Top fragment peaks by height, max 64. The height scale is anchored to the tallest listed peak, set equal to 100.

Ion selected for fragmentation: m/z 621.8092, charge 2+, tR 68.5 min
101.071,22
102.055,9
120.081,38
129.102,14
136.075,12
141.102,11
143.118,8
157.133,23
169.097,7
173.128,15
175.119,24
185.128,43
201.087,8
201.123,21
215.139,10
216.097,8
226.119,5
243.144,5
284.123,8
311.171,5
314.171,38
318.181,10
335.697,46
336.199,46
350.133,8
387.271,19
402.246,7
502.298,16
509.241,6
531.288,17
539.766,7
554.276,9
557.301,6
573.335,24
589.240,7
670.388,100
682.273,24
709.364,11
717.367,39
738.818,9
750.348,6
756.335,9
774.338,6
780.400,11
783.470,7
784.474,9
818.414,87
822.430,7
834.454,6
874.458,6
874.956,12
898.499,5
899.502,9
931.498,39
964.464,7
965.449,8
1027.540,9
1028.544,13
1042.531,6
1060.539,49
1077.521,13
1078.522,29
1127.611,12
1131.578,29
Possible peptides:
- FSDLASIYNGR [probable]
Calculated mass: 1241.6041 Da
Precursor error: -0.2 ppm
Share of listed intensity explained: 14%
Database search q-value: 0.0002
Neutral mass: 1241.604 Da
Stretches of unproven order: F1-D3, S6-I7, Y8-G10
Assigned peaks: y1 +R (175.119); y4 +YNG (509.241); y6 +SI (709.364); y7 +A (780.400); b3 +FSD (350.133); y10-H2O (1077.521); y10-NH3 (1078.522); y10-NH3^2 (539.766); F immonium (120.081); Y immonium (136.075)
Likely also present: LSQYNKVEDIPADVLR [z=3] - b2 (201.123); y3 (387.271); y4 (502.298); y5 (573.335); y6 (670.388); y7 (783.470); y8 (898.499); y9 (1027.540)

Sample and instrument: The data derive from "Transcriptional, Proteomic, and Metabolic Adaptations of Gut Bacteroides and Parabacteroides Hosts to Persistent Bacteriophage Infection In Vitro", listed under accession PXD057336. The proteins were cleaved with trypsin. For these measurements the instrument was Orbitrap Exploris 480 and fragmentation was done by HCD.